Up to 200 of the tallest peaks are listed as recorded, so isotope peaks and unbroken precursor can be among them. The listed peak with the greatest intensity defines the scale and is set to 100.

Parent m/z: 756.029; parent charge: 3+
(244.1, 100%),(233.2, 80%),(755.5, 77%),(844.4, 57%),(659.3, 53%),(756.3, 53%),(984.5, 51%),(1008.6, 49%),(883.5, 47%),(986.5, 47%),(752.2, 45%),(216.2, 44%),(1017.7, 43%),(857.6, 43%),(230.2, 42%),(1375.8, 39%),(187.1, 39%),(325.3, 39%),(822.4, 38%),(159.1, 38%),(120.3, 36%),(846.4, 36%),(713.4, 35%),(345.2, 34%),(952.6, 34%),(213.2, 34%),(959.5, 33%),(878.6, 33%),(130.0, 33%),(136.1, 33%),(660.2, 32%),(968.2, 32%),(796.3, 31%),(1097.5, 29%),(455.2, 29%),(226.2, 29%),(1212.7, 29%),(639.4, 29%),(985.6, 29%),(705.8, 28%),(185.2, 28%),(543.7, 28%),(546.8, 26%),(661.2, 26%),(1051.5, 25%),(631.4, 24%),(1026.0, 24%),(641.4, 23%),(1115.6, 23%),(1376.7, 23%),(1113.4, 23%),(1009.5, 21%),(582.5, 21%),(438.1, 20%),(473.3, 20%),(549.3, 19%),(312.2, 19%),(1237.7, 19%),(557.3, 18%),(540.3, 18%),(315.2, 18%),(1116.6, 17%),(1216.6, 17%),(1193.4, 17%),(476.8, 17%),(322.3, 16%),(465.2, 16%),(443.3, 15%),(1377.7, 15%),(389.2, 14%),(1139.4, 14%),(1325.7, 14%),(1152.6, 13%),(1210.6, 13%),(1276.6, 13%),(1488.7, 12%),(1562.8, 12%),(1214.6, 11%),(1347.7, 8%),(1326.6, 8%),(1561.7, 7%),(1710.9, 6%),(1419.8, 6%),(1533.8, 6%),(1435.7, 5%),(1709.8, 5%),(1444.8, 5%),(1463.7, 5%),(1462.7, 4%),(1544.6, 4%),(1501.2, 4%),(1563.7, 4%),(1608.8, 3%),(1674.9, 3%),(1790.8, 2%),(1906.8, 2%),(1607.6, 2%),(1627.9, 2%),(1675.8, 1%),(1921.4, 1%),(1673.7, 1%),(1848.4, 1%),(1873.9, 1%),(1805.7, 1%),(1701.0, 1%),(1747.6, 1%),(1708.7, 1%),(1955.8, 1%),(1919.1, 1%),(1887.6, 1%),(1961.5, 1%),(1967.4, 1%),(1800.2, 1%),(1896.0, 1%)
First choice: GWTQWYDLTEDGTRPQVIT
Conf.: 99%
Close rivals: none found
Cleavages seen: 13 of 18
Protein: Extended synaptotagmin-2 (Esyt2, Q3TZZ7)
Residues: 827-845
Protein's organism: Mus musculus
Residues whose order the peaks leave open: G1-W2, D7-L8, D11-T13, P15-Q16
What each peak is:
120.3  y1
233.2  y2
557.3  y5
713.4  y6
986.5  y9
1115.6  y10
1216.6  y11
1444.8  y13
244.1  b2
345.2  b3
473.3  b4
659.3  b5
822.4  b6
1709.8  b14
968.2  b16++
1017.7  b17++
443.3  y4-NH3
540.3  y5-NH3
1097.5  y10-H2O
549.3  y10-H2O++
226.2  b2-H2O
455.2  b4-H2O
1435.7  b12-NH3
846.4  b14-H2O++
1008.6  b17-H2O++
216.2  a2
631.4  a5
136.1  immonium Y
159.1  immonium W
1116.6  y10 iso1
1710.9  b14 iso1

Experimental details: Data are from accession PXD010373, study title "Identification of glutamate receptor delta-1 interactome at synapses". Taxonomy: Mus musculus. The sample: strain: Swiss; material: brain synaptic membrane fraction; time: postnatal day 15; extract: immunoprecipitation, on-bead tryptic digest. Enzymatic digestion was performed using trypsin. Instrument: Orbitrap Fusion Lumos, HCD. MS2 resolution: low (0.5 m/z tolerance).